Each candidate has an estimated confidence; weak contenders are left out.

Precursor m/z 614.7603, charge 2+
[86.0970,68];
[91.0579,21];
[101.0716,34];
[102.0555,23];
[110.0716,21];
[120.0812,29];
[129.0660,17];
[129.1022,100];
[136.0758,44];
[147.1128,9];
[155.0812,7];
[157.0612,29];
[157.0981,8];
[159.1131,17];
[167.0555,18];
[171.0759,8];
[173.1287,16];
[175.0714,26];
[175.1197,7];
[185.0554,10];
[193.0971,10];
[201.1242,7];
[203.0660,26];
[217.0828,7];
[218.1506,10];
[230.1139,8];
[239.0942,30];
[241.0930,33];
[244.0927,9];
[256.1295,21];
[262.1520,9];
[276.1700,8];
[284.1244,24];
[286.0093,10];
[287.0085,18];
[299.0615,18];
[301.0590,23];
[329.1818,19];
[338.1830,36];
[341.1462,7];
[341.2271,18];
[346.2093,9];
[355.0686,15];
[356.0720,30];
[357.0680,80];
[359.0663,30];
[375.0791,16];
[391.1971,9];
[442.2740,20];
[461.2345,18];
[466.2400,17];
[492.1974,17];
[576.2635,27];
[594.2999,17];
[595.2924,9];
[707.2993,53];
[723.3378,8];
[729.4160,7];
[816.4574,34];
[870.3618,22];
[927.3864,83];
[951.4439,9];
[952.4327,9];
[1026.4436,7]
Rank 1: N[+0.9840]SVGYMDDQAK
Estimated probability: 0.99
Modifications: deamidation on N1; Elemental formula: C50H77N13O21S; Monoisotopic mass: 1227.5078 Da; Precursor mass error: -1.4 ppm; Explained intensity: 38%; Protein match: Collagen alpha-2(V) chain (COL5A2, P05997); Position in protein: 1407-1417; Observed mass: 1227.506 Da
Assignments:
[86.0970,68] unknown;
[91.0579,21] unknown;
[101.0716,34] Imm-Q;
[102.0555,23] unknown;
[110.0716,21] unknown;
[120.0812,29] unknown;
[129.0660,17] unknown;
[129.1022,100] y1-H2O;
[136.0758,44] Imm-Y;
[147.1128,9] y1;
[155.0812,7] unknown;
[157.0612,29] unknown;
[157.0981,8] unknown;
[159.1131,17] unknown;
[167.0555,18] unknown;
[171.0759,8] unknown;
[173.1287,16] unknown;
[175.0714,26] a2;
[175.1197,7] unknown;
[185.0554,10] b2-H2O;
[193.0971,10] unknown;
[201.1242,7] y2-NH3;
[203.0660,26] b2;
[217.0828,7] unknown;
[218.1506,10] y2;
[230.1139,8] unknown;
[239.0942,30] unknown;
[241.0930,33] unknown;
[244.0927,9] unknown;
[256.1295,21] unknown;
[262.1520,9] unknown;
[276.1700,8] unknown;
[284.1244,24] b3-H2O;
[286.0093,10] unknown;
[287.0085,18] unknown;
[299.0615,18] unknown;
[301.0590,23] unknown;
[329.1818,19] y3-NH3;
[338.1830,36] unknown;
[341.1462,7] b4-H2O;
[341.2271,18] unknown;
[346.2093,9] y3;
[355.0686,15] unknown;
[356.0720,30] unknown;
[357.0680,80] unknown;
[359.0663,30] unknown;
[375.0791,16] unknown;
[391.1971,9] unknown;
[442.2740,20] unknown;
[461.2345,18] y4;
[466.2400,17] unknown;
[492.1974,17] unknown;
[576.2635,27] y5;
[594.2999,17] unknown;
[595.2924,9] unknown;
[707.2993,53] y6;
[723.3378,8] unknown;
[729.4160,7] unknown;
[816.4574,34] unknown;
[870.3618,22] y7;
[927.3864,83] y8;
[951.4439,9] unknown;
[952.4327,9] unknown;
[1026.4436,7] y9

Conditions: Sample species: Homo sapiens. Experimental condition: strain: Huh-7; material: exosomes; method: SILAC, Q Exactive. Peptides were generated by digestion with trypsin. Fragmentation was done with HCD.